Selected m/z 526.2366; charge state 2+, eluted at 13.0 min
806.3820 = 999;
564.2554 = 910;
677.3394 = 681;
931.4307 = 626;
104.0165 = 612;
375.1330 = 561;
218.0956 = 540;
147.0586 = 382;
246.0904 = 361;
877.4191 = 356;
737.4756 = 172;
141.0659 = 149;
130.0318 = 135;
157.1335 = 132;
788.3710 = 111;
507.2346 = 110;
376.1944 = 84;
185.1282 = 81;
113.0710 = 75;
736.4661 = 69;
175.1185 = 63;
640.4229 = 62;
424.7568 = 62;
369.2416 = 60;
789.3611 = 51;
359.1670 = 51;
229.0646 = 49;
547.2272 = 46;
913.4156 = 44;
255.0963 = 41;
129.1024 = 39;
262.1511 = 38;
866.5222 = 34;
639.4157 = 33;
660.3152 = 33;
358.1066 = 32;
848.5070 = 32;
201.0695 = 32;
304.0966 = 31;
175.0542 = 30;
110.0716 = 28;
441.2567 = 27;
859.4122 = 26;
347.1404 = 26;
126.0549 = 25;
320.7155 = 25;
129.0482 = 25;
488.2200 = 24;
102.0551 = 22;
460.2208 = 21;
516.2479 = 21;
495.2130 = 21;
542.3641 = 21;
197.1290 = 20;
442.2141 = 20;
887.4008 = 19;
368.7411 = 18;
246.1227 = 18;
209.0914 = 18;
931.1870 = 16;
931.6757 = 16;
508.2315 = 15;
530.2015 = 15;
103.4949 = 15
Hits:
* C[Propionamide]AELGMNSR, 90%
Calculated mass: 1050.4586 Da
Precursor mass error: -0.0 ppm
Bonds covered: 8 of 8
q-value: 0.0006
Protein: Bifunctional protein FolD (folD, B2UM17)
Taxon: Akkermansia muciniphila
Observed mass: 1050.459 Da
Peak assignments:
mz,ion
806.3820,y7
564.2554,y5
677.3394,y6
375.1330,b3
218.0956,a2
147.0586,a1
246.0904,b2
877.4191,y8
788.3710,y7-H2O
507.2346,y4
376.1944,y3
175.1185,y1
789.3611,y7-NH3
359.1670,y3-NH3
547.2272,y5-NH3
262.1511,y2
660.3152,y6-NH3
859.4122,y8-H2O
347.1404,a3
488.2200,b4
102.0551,immonium E
460.2208,a4

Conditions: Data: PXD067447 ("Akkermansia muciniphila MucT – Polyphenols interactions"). Source species: Akkermansia muciniphila ATCC BAA-835. Experimental condition: strain: MucT (ATCC BAA-835); material: cells; medium: basal medium; treatment: vehicle control; time: 21 h. Cleaved with trypsin. Instrument = Orbitrap Exploris 480; fragmentation = HCD.